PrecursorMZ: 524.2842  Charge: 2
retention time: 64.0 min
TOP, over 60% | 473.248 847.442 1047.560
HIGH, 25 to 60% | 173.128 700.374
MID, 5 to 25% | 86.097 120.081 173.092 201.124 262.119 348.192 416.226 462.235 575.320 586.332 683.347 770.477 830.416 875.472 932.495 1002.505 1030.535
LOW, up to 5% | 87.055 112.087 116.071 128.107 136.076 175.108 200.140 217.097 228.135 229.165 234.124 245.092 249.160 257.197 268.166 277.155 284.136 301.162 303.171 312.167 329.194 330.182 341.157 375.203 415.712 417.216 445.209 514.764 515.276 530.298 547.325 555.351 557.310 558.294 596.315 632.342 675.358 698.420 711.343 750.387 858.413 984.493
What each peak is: 116.071 y1+ +P | 173.092 y2+ +G | 329.194 y3+ +R | 416.226 y4+ +S | 473.248 y5+ +G | 586.332 y6+ +I | 700.374 y7+ +N | 847.442 y8+ +F | 201.124 b2+ +SI | 348.192 b3+ +F | 462.235 b4+ +N | 575.320 b5+ +I | 632.342 b6+ +G | 875.472 b8+ +SR | 932.495 b9+ +G | 312.167 y3-NH3+ | 683.347 y7-NH3+ | 830.416 y8-NH3+ | 415.712 y8-NH3++ | 330.182 b3-H2O+ | 445.209 b4-NH3+ | 557.310 b5-H2O+ | 558.294 b5-NH3+ | 173.128 a2+ | 547.325 a5+ | 515.276 precursor-H2O++ | 1047.560 precursor+ | 200.140 int NI-CO | 228.135 int NI | 234.124 int FN-CO | 262.119 int FN | 301.162 int GSR | 375.203 int IFN | 86.097 imm L/I | 87.055 imm N | 112.087 imm R-NH3 | 120.081 imm F
Candidate: SIFNIGSRGP
Certainty: 99%
PTMs: none
Molecular formula: C46H74N14O14
Monoisotopic mass: 1046.5509 Da
Precursor error: +2.8 ppm
Cleavages seen: 8 of 9
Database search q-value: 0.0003
Species: Homo sapiens
Neutral mass: 1046.554 Da
Order not shown by the fragments: S1-I2

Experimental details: The sample is from Homo sapiens. Sample conditions: run type: fraction series; strain: SK-N-MC expressing HLA-A*02:01; material: cells; health: Ewing sarcoma; treatment: untreated; extract: HLA class I peptides (bb7.2 immunoprecipitation); fraction: 3. No protease step here; the peptides were measured undigested. Instrument | Orbitrap Fusion.